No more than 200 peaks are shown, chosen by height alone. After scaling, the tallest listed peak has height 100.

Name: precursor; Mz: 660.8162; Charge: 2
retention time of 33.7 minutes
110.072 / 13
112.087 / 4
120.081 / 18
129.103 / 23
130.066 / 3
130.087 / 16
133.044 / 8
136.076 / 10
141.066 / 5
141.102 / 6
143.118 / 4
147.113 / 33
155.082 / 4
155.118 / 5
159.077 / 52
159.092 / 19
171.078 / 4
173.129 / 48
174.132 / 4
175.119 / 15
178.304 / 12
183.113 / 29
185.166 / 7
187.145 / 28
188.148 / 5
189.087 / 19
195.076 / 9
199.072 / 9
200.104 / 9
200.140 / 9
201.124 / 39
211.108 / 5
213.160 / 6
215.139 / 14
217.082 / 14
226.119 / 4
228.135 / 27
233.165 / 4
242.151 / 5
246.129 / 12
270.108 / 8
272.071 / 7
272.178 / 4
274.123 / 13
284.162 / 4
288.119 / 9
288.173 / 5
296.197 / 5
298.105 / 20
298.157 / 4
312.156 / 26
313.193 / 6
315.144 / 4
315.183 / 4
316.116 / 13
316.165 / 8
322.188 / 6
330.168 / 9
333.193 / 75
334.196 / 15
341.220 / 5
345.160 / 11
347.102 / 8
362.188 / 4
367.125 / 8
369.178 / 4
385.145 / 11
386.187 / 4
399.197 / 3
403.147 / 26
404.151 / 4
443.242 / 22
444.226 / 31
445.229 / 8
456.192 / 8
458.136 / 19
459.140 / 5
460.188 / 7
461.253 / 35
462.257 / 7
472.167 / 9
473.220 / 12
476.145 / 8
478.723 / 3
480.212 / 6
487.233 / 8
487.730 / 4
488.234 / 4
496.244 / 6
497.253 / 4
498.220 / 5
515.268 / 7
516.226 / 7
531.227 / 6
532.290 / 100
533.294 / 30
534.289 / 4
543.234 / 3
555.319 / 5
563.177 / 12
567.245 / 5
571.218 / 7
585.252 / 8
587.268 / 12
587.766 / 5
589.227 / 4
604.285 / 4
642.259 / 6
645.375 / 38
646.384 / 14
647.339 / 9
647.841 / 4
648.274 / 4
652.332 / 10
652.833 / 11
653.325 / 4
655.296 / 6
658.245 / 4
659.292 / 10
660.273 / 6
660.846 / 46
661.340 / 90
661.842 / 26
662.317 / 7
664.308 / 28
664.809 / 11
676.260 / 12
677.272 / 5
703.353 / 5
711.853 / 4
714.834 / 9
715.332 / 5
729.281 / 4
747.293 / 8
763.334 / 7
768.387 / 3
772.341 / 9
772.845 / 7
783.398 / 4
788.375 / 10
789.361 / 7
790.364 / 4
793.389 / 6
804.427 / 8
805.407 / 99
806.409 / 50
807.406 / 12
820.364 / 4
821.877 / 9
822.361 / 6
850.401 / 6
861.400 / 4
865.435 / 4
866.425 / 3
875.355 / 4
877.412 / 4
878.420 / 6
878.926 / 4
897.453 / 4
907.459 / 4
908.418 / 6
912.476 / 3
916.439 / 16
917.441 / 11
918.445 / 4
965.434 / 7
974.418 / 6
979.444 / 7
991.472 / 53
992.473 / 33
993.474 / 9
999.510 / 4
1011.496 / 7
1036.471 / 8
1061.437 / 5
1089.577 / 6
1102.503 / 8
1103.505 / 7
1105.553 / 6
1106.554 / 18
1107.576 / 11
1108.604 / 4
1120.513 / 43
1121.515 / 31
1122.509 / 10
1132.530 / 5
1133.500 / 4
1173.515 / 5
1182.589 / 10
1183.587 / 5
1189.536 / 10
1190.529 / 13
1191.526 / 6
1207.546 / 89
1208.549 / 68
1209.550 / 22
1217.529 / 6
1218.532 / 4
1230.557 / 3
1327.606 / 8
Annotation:
y1-H2O	129.103
y1-NH3	130.087
imm. C(cam)	133.044
y1	147.113
imm. W	159.092
a2	173.129
a2 isotope	174.132
b2-H2O	183.113
internal-SE-CO	189.087
internal-SE-H2O	199.072
internal-AQ	200.104
b2	201.124
internal-SE	217.082
internal-C[+57.0215]I-CO	246.129
internal-C[+57.0215]I	274.123
internal-EE[+57.0215]-CO	288.119
internal-EE[+57.0215]-H2O	298.105
b3-H2O	312.156
internal-QW	315.144
y2-H2O	315.183
internal-EE[+57.0215]	316.116
y2-NH3	316.165
b3	330.168
y2	333.193
y2 isotope	334.196
internal-C[+57.0215]IA	345.160
internal-E[+57.0215]C[+57.0215]	347.102
internal-SEE[+57.0215]	403.147
internal-SEE[+57.0215] isotope	404.151
y3-H2O	443.242
y3-NH3	444.226
y3-NH3 isotope	445.229
internal-EE[+57.0215]C[+57.0215]-H2O	458.136
internal-EE[+57.0215]C[+57.0215]-H2O isotope	459.140
internal-E[+57.0215]C[+57.0215]I	460.188
y3	461.253
y3 isotope	462.257
internal-C[+57.0215]IAQ	473.220
internal-EE[+57.0215]C[+57.0215]	476.145
y7-H2O(2+)	487.233
y7-H2O(2+) isotope	487.730
y7-H2O(2+) 2nd isotope	488.234
y7(2+)	496.244
b4-H2O	498.220
y4-NH3	515.268
internal-E[+57.0215]C[+57.0215]IA	531.227
y4	532.290
y4 isotope	533.294
internal-SEE[+57.0215]C[+57.0215]	563.177
internal-EE[+57.0215]C[+57.0215]I	589.227
y5	645.375
y5 isotope	646.384
b5	676.260
y6-NH3	788.375
y6	805.407
y6 isotope	806.409
y6 2nd isotope	807.406
y7	991.472
y7 isotope	992.473
y7 2nd isotope	993.474
y8-H2O	1102.503
y8-H2O isotope	1103.505
y8	1120.513
y8 isotope	1121.515
y8 2nd isotope	1122.509
y9-H2O	1189.536
y9-NH3	1190.529
y9-NH3 isotope	1191.526
y9	1207.546
y9 isotope	1208.549
y9 2nd isotope	1209.550
Best candidate: ISEE[+57.0215]C[+57.0215]IAQWK
Est. probability: 0.90
Alternative assignments: none close
Chemical formula: C57H89N15O19S
Monoisotopic mass: 1319.6180 Da
Precursor error: -0.1 ppm
Share of listed intensity explained: 58%
From protein: Tyrosine--tRNA ligase, cytoplasmic (YARS1, P54577)
Protein positions: 497-506
Taxon: Homo sapiens
Measured neutral mass: 1319.618 Da
Stretches of unproven order: none

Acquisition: Source organism: Homo sapiens. Sample details: strain: HepG2; material: cells; genotype: ectopic expression of FLAG-tagged insulin receptor; extract: anti-FLAG immunoprecipitation of insulin receptor, on-bead trypsin digest. The protein sample was treated with trypsin for digestion. Peptides were fragmented with HCD and the spectra were recorded on Orbitrap Fusion Lumos.